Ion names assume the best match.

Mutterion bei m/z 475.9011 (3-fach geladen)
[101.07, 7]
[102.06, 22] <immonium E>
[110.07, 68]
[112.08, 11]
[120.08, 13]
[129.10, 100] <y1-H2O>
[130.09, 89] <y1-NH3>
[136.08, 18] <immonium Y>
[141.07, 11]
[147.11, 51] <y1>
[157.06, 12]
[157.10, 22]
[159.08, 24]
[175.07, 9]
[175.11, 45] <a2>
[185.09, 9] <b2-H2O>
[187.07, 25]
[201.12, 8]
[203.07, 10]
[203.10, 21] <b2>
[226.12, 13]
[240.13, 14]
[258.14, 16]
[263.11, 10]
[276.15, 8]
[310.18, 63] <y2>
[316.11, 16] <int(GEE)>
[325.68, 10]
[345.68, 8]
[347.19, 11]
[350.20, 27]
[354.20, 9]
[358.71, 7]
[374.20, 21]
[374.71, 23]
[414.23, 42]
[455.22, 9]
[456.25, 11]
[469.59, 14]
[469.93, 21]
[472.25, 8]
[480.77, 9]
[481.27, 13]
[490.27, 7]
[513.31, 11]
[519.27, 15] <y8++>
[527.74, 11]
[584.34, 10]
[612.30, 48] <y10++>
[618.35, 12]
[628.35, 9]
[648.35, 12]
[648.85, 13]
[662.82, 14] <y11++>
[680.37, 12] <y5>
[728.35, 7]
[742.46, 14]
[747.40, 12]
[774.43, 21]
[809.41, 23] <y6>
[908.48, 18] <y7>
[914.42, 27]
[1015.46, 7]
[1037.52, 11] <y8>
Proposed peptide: TTGEEVEVRDYK
Assignment confidence: 99%
PTMs: none | Chemical formula: C60H96N16O24 | Calculated mass: 1424.6783 Da | Explained intensity: 45% | Bonds covered: 8 of 11 | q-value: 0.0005 | Species: Homo sapiens | Measured neutral mass: 1424.681 Da | Cleavage: one end was not made by the enzyme | Order taken from the database: G3-E4, V8-D10

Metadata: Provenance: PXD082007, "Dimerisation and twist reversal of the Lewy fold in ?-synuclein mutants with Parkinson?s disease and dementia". The specimen is from Homo sapiens. Conditions of this sample: material: brain; extract: sarkosyl-insoluble fraction; method: label-free LC-MS/MS, Q Exactive Plus. The proteins had been digested by trypsin. Precursors were fragmented using HCD.